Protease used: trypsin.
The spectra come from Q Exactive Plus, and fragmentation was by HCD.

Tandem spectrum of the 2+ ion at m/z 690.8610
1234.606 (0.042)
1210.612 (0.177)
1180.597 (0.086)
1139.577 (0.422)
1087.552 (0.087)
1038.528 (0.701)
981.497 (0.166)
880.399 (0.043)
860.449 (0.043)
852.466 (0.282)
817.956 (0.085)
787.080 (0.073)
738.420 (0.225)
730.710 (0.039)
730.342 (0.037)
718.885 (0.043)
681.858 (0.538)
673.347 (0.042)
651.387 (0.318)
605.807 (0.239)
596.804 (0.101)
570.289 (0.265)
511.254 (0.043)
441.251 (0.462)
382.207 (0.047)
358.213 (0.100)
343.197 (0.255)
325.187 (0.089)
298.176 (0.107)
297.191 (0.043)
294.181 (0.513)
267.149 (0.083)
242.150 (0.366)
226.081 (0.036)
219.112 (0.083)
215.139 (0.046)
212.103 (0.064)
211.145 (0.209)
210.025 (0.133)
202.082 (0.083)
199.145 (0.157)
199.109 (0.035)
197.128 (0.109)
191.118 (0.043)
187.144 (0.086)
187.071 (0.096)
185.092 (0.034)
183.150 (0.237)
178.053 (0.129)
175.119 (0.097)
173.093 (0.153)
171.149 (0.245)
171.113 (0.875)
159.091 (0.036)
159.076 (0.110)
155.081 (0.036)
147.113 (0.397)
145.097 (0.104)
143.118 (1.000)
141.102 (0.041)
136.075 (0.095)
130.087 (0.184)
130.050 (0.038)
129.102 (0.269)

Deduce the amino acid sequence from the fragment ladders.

Converting the precursor at m/z 690.8610 (2+) to neutral mass gives 1379.707 Da.

Reading the y ions from the C-terminus, with water plus a proton (19.018) as the start:
y1 147.113: +128.095 = K
y2 294.181: +147.068 = F
y3 441.251: +147.070 = F
y5 651.387: +210.136 = a gap that fits L/I + P (order open)
y6 738.420: +87.033 = S
y7 852.466: +114.046 = N
y8 981.497: +129.031 = E
y9 1038.528: +57.031 = G
y10 1139.577: +101.049 = T
y11 1210.612: +71.035 = A
Step from the last y ion to MH+: 170.10 = a gap that fits A + V, or G + L/I (order open)

With a proton (1.007) as the starting point, the b ladder from the N-terminus reads:
b2 171.113: +170.106 = a gap that fits A + V, or G + L/I (order open)
b3 242.150: +71.037 = A
b4 343.197: +101.047 = T
b ion 730.342: +387.145 = a stretch of undetermined residues
b ion 1087.552: +357.210 = a stretch of undetermined residues
b ion 1234.606: +147.054 = F
From the last b ion to the whole peptide (MH+, less water): 128.10 = K

That gives {170.106}ATGENS{210.136}FFK; these steps do not settle the rest.

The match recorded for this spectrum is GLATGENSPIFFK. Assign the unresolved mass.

170.106 = GL (calculated 170.106)
210.136 = PI (calculated 210.137)
Total: 1379.709 Da calculated, 1379.707 Da from the precursor.

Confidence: 99%
Peak labels:
  147.113 y1
  294.181 y2
  441.251 y3
  651.387 y5
  738.420 y6
  852.466 y7
  981.497 y8
  1038.528 y9
  1139.577 y10
  570.289 y10²⁺
  1210.612 y11
  605.807 y11²⁺
  171.113 b2
  242.150 b3
  343.197 b4
  730.342 b8
  1087.552 b11
  1234.606 b12
  129.102 y1-H2O
  130.087 y1-NH3
  596.804 y11-H2O²⁺
  325.187 b4-H2O
  382.207 b5-H2O
  511.254 b6-H2O
  143.118 a2
  681.858 p-H2O²⁺
  145.097 int(AT-CO)
  155.081 int(AT-H2O)
  159.076 int(TG)
  173.093 int(AT)
  183.150 int(PI-CO)
  185.092 int(SP)
  187.071 int(GE)
  202.082 int(NS)
  211.145 int(PI)
  298.176 int(SPI)
  358.213 int(PIF)